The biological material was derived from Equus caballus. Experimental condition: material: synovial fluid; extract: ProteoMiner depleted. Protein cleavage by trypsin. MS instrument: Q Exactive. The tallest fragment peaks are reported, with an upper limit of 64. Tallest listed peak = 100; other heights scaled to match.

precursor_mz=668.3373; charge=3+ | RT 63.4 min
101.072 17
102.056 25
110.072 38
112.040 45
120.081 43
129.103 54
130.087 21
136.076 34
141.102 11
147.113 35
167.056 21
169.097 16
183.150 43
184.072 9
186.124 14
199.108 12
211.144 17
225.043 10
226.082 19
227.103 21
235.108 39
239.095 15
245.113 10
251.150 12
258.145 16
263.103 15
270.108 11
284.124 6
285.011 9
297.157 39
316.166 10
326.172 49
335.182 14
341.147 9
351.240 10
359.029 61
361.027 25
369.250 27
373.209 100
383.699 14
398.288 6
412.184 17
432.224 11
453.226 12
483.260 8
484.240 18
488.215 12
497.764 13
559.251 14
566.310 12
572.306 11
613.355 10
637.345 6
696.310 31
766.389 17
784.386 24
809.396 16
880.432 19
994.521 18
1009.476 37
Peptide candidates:
  (+42.01)-SNPFAHLAEPLDPAQPEK (0.99)
Calculated mass: 2001.9796 Da
Error: +5.2 ppm
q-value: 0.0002
Species: Equus caballus
Measured neutral mass: 2001.990 Da
Order taken from the database: S1-P3, P10-L11, A14-Q15, P16-E17
Ion assignments:
101.072 → immonium Q
102.056 → a1
110.072 → immonium H
120.081 → immonium F
129.103 → y1-H2O
130.087 → y1-NH3
141.102 → internal PA-CO
147.113 → y1
169.097 → internal PA
183.150 → internal PL-CO
199.108 → internal EP-CO
211.144 → internal PL
226.082 → b2-H2O
227.103 → internal EP
251.150 → internal HL
258.145 → y2-H2O
284.124 → internal DPA
297.157 → internal PAQ
316.166 → internal PFA
326.172 → internal PLD
335.182 → y6^2
341.147 → b3
373.209 → y3
412.184 → internal DPAQ
453.226 → internal PFAH
483.260 → y4-H2O
484.240 → y4-NH3
488.215 → b4
497.764 → y9^2
559.251 → b5
566.310 → internal PFAHL
572.306 → y5
637.345 → internal PFAHLA
696.310 → b6
784.386 → y7
809.396 → b7
880.432 → b8
994.521 → y9
1009.476 → b9